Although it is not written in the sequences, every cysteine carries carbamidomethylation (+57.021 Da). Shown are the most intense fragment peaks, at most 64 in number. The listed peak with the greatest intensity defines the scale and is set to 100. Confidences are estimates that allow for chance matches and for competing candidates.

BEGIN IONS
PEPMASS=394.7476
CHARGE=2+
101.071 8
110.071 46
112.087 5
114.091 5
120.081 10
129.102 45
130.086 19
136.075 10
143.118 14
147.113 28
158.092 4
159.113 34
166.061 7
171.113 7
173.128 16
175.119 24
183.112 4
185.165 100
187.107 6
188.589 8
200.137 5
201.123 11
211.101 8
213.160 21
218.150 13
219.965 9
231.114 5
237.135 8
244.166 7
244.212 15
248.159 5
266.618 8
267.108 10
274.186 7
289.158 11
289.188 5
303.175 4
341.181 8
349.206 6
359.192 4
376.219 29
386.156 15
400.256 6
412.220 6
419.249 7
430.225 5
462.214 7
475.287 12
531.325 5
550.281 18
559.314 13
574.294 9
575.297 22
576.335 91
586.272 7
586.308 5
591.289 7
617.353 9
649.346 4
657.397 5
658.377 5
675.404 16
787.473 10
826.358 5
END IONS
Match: LVTVSAAK - confident, 99%
Chemical formula: C35H65N9O11 | Monoisotopic mass: 787.4804 Da | Precursor mass error: +0.4 ppm | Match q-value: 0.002 | Neutral mass: 787.481 Da
Fragment matches: 147.113: y1; 218.150: y2; 289.188: y3; 376.219: y4; 475.287: y5; 576.335: y6; 675.404: y7; 213.160: b2; 129.102: y1-H2O; 130.086: y1-NH3; 200.137: y2-H2O; 201.123: y2-NH3; 359.192: y4-NH3; 559.314: y6-NH3; 657.397: y7-H2O; 658.377: y7-NH3; 185.165: a2; 159.113: internal VS-CO; 187.107: internal VS

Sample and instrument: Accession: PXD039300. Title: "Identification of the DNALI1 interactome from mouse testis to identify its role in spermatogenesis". Sampled organism(s): Mus musculus. Conditions of this sample: material: testis; genotype: wild type; treatment: anti-DNALI1 immunoprecipitation; extract: anti-DNALI1 immunoprecipitate; method: Orbitrap Fusion HCD DDA. Digestion protease: trypsin. The peak lists were processed by MaxQuant, which moves fragments of known charge to their 1+ m/z.